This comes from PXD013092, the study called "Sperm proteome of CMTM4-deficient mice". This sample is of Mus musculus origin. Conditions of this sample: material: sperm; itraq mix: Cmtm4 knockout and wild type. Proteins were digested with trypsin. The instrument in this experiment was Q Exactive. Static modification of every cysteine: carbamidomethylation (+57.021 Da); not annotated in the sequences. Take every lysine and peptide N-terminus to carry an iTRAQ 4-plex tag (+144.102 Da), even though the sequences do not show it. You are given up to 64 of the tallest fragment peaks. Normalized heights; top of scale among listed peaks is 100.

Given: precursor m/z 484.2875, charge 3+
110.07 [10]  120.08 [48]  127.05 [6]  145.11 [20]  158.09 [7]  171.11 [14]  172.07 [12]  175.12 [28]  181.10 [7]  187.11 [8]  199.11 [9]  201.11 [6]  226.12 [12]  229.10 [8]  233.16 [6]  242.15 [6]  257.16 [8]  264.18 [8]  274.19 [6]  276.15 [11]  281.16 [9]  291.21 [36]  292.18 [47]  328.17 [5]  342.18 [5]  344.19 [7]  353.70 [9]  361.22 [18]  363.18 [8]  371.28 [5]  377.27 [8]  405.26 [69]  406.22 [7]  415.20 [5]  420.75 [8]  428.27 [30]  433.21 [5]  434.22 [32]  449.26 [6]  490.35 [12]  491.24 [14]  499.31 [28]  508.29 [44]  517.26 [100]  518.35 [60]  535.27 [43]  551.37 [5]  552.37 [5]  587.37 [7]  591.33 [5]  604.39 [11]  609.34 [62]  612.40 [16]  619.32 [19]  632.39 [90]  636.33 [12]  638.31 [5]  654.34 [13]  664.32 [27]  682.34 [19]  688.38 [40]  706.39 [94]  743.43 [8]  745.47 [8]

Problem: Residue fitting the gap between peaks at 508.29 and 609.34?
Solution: Gap: 101.05 | Match: threonine (T) | Residue mass: 101.05

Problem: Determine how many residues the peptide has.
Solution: Peptide length = 11 residues.

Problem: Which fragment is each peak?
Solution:
y6: 706.39
b4: 632.39
b2: 405.26
y5: 609.34
b3: 518.35
imm. F: 120.08
b1: 292.18
y4: 508.29
y6-H2O: 688.38
y1: 175.12
intact tag: 145.11
y3: 361.22
internal PT-CO: 171.11
a3: 490.35
a4: 604.39
y6(2+): 353.70
internal PT: 199.11
a2: 377.27
b5: 745.47
y2-NH3: 257.16
a1: 264.18
internal SV: 187.11
y1-NH3: 158.09
y3-NH3: 344.19
internal PT-H2O: 181.10
y2: 274.19
y5-H2O: 591.33
internal PTFS: 433.21

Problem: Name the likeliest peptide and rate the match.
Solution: FILNLPTFSVR
Confidence: confident

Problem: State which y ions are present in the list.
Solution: y1, y2, y3, y4, y5 and y6.